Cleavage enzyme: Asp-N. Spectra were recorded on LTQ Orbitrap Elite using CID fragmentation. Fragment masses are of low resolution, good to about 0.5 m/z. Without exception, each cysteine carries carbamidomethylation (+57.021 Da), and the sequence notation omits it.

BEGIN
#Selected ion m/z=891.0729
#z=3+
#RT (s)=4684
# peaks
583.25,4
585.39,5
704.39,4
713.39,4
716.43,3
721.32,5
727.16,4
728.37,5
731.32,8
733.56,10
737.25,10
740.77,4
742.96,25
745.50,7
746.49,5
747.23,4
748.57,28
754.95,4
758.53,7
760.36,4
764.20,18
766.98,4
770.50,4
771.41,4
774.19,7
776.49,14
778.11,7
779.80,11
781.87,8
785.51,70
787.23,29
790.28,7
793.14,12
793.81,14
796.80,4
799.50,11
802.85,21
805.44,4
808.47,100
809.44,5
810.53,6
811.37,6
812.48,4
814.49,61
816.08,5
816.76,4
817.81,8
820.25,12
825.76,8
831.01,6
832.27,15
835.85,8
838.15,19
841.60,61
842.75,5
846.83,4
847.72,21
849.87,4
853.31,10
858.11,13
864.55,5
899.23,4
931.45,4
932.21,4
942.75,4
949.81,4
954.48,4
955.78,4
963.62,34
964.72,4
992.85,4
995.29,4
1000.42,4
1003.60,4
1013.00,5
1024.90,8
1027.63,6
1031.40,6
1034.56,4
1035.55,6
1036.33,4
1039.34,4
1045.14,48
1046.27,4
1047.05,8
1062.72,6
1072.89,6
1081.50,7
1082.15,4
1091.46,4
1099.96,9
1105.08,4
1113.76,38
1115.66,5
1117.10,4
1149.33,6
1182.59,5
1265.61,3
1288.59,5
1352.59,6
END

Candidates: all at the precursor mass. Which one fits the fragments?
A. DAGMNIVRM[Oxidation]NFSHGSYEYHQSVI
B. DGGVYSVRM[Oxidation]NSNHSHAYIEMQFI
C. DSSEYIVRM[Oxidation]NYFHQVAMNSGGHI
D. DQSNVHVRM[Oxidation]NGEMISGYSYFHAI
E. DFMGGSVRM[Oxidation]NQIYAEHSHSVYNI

Choice A, DAGMNIVRM[Oxidation]NFSHGSYEYHQSVI.

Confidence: very likely, 90%
Alternative assignments: DAGM[Oxidation]NIVRMNFSHGSYEYHQSVI [long shot, 10%]
Fragment assignments for the first candidate:
mz,ion
583.25,y5
1182.59,y10
1265.61,b11
1352.59,b12
817.81,b15²⁺
963.62,b17²⁺
1045.14,b18²⁺
1113.76,b19²⁺
742.96,b19³⁺
785.51,b20³⁺
814.49,b21³⁺
847.72,b22³⁺